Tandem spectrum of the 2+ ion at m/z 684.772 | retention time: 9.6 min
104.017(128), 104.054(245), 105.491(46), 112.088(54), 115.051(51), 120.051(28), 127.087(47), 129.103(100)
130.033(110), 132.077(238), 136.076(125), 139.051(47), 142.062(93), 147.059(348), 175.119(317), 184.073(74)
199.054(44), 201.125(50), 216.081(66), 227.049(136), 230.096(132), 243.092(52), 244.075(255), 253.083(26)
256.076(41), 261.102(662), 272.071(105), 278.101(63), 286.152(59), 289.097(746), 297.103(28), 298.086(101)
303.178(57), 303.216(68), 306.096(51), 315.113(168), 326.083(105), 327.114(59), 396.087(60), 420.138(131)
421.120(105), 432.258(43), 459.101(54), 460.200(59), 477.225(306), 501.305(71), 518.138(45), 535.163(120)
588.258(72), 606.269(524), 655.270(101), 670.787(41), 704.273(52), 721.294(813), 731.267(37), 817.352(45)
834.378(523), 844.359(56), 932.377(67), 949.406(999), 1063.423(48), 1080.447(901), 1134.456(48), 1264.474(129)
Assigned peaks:
175.119	y1 +R
303.178	y2 +Q
477.225	y3 +C[Propionamide]
606.269	y4 +E
721.294	y5 +D
834.378	y6 +I
949.406	y7 +D
1080.447	y8 +M
289.097	b2 +NC[Propionamide]
420.138	b3 +M
535.163	b4 +D
286.152	y2-NH3
460.200	y3-NH3
588.258	y4-H2O
704.273	y5-NH3
817.352	y6-NH3
932.377	y7-NH3
1063.423	y8-NH3
272.071	b2-NH3
518.138	b4-NH3
261.102	a2
278.101	internal C[Propionamide]M-CO
306.096	internal C[Propionamide]M
421.120	internal C[Propionamide]MD
104.054	imm M
112.088	imm R-NH3
Best match: NC[Propionamide]MDIDEC[Propionamide]QR [99%]
Chemical formula: C51H85N17O21S3; Calculated monoisotopic mass: 1367.5268 Da; Intensity explained: 68%; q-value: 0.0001; Taxon: Homo sapiens; Neutral mass: 1367.529 Da

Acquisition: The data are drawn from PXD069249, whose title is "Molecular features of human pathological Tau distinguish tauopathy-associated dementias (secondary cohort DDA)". This one is from Homo sapiens. Pathological Tau was isolated from post-mortem brain tissue of people with different tauopathies to find disease-specific molecular features. This subset compares progressive supranuclear palsy, corticobasal degeneration and Pick's disease in one brain region (Brodmann area 39). Conditions of this sample: material: brain tissue, Brodmann area 39; extract: sarkosyl-insoluble fraction; clinical group: progressive supranuclear palsy. The digestion used trypsin. These are HCD spectra acquired on Q Exactive HF.